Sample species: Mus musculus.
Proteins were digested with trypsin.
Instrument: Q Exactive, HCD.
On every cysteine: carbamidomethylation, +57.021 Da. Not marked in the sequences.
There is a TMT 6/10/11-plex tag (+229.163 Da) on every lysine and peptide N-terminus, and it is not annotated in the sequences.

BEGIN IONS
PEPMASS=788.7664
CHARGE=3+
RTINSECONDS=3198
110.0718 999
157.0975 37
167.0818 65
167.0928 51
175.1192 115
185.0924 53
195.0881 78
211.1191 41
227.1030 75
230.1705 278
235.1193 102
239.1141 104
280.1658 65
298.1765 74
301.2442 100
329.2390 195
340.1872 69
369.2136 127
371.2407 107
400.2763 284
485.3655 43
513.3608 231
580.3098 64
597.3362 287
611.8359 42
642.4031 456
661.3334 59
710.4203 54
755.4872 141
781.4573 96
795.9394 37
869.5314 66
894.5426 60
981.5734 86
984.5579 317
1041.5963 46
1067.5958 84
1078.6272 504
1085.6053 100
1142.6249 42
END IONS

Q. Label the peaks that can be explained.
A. 175.1192 [y1 +R], 661.3334 [y5], 1142.6249 [y10], 329.2390 [b1 +V], 400.2763 [b2 +A], 513.3608 [b3 +I], 642.4031 [b4 +Q(+0.98)], 755.4872 [b5 +L], 869.5314 [b6 +N], 984.5579 [b7 +D], 1085.6053 [b8 +T], 611.8359 [b9++ +H], 795.9394 [b13++], 371.2407 [y3-CH4SO], 597.3362 [y5-CH4SO], 710.4203 [y6-CH4SO], 781.4573 [y7-CH4SO], 894.5426 [y8-CH4SO], 981.5734 [y9-CH4SO], 1078.6272 [y10-CH4SO], 1067.5958 [b8-H2O], 301.2442 [a1], 485.3655 [a3], 157.0975 [int PS-CO], 167.0818 [int PS-H2O], 185.0924 [int PS], 211.1191 [int TH-CO], 227.1030 [int PE], 235.1193 [int HP], 239.1141 [int TH], 280.1658 [int PSL-H2O], 298.1765 [int PSL], 340.1872 [int IPE], 369.2136 [int PSLA], 110.0718 [imm H], 230.1705 [tag ion]

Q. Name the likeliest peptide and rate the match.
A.
1. VAIQ(+0.98)LNDTHPSLAIPELM(+15.99)R (highly likely)
2. VAIQ(+0.98)LNDTHPSLAIP(+15.99)ELMR (less likely)

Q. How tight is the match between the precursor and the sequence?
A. The theoretical m/z is 788.7647, which gives an error of +2.2 ppm.

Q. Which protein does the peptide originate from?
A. Glycogen phosphorylase, muscle form (Pygm, Q9WUB3), residues 334 to 352 (shared; other genes: 1).

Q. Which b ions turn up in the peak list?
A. b1, b2, b3, b4, b5, b6, b7, b8, b9 and b13.